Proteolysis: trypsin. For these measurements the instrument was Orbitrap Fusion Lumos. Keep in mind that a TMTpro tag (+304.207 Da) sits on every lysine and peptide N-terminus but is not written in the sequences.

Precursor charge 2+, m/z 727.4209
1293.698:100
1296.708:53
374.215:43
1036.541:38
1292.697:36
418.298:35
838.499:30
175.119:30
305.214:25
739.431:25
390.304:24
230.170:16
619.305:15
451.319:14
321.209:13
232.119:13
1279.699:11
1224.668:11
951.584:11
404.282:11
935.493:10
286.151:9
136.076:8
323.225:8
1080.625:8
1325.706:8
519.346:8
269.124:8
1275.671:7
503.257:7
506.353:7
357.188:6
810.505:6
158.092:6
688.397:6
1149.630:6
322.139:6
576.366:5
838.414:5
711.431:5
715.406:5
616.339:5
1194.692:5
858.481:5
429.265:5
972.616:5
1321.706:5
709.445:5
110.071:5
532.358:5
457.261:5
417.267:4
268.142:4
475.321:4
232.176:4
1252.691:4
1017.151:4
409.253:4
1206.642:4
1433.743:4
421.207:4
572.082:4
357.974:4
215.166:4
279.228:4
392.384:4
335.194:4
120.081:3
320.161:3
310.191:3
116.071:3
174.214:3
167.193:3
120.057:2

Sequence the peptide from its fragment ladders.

The precursor ion at m/z 727.4209 carries charge 2+, so its neutral mass is 1452.827 Da.

y series, reading in from the C-terminus, initial value water plus a proton (19.018):
y1 175.119: +156.101 = R
y3 374.215: +199.096 = tentatively A + Q, order unknown
y4 503.257: +129.042 = E
y5 616.339: +113.082 = L/I
y6 715.406: +99.067 = V
y8 935.493: +220.087 = tentatively G + Y, order unknown
y9 1036.541: +101.048 = T
Difference between MH+ and the last y ion: 417.29 = L/I with the terminal +304.21

b-ion series, N-terminus onward, starting at 1.007 (a proton):
b1 418.298: +417.291 = L/I with the terminal +304.21
b2 519.346: +101.048 = T
b3 576.366: +57.020 = G
b4 739.431: +163.065 = Y
b5 838.499: +99.068 = V
b6 951.584: +113.085 = L/I
b7 1080.625: +129.041 = E
The last b ion falls 355.20 short of MH+ minus water, which corresponds to an unread stretch

Reading, N- to C-terminus: LTGYVLE[gap 199.096]R (unresolved stretches are given as masses). Leu and Ile weigh the same, so both are written L.

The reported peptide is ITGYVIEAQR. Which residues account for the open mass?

199.096: AQ, 199.096 by calculation
Its calculated mass is 1452.826 Da, and the precursor gives 1452.827.

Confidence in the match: confident
Explained peaks: immonium Y 136.076 | y1-NH3 158.092 | y1 175.119 | y2-NH3 286.151 | whole tag 305.214 | int. GYV 320.161 | int. TGY 322.139 | y3-NH3 357.188 | y3 374.215 | a1 390.304 | b1 418.298 | int. TGYV 421.207 | y4 503.257 | b2 519.346 | b3 576.366 | y5 616.339 | a4 711.431 | y6 715.406 | b4 739.431 | a5 810.505 | b5 838.499 | y8 935.493 | b6 951.584 | y9 1036.541 | b7 1080.625